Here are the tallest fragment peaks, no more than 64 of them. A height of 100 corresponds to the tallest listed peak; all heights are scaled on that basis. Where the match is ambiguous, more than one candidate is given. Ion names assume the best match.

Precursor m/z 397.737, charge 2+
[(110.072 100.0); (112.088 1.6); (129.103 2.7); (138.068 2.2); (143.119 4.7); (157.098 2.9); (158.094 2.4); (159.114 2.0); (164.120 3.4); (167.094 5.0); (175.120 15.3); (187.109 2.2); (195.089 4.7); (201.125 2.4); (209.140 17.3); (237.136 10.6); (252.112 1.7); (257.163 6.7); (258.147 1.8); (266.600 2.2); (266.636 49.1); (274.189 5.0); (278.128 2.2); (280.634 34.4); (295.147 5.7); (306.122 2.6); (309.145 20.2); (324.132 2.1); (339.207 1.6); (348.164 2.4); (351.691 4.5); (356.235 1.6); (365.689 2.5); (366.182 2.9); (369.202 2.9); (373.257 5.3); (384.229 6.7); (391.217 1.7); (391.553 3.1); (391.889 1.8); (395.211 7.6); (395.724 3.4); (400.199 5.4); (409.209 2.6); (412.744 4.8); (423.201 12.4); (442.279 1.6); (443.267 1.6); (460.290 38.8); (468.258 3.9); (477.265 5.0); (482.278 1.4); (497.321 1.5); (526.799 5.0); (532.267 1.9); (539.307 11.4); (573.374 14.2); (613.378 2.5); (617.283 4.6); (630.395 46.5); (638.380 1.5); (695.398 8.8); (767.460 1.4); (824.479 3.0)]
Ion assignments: 175.120 -> y1 +R, 369.202 -> y3 +GH, 539.307 -> y5 +GL, 638.380 -> y6 +V, 695.398 -> y7 +G, 157.098 -> b2 +VG, 158.094 -> y1-NH3, 129.103 -> a2, 110.072 -> immonium H, 112.088 -> immonium R-NH3
Putative IDs: {"VGVGLGHR": "99%"}
Mods: none | Elemental formula: C34H59N13O9 | Monoisotopic mass: 793.4559 Da | Intensity explained: 28% | Neutral mass: 793.459 Da
Probable second peptide in the scan: HVEGHGLSVVR (3+), giving 237.136 -> b2, 274.189 -> y2, 373.257 -> y3, 423.201 -> b4, 460.290 -> y4, 573.374 -> y5, 617.283 -> b6, 630.395 -> y6, 767.460 -> y7, 824.479 -> y8

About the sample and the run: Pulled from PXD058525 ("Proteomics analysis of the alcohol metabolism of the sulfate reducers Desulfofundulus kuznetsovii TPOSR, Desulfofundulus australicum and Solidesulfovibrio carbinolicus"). Sample details: material: cells; genotype: wild type; treatment: electron donor: ethanol; dose: 20 mM; medium: sulfate basal medium with cobalt and vitamin B12; time: mid-exponential phase. Cleaved with trypsin. Instrument used: Orbitrap Exploris 480. Fragmentation used: HCD.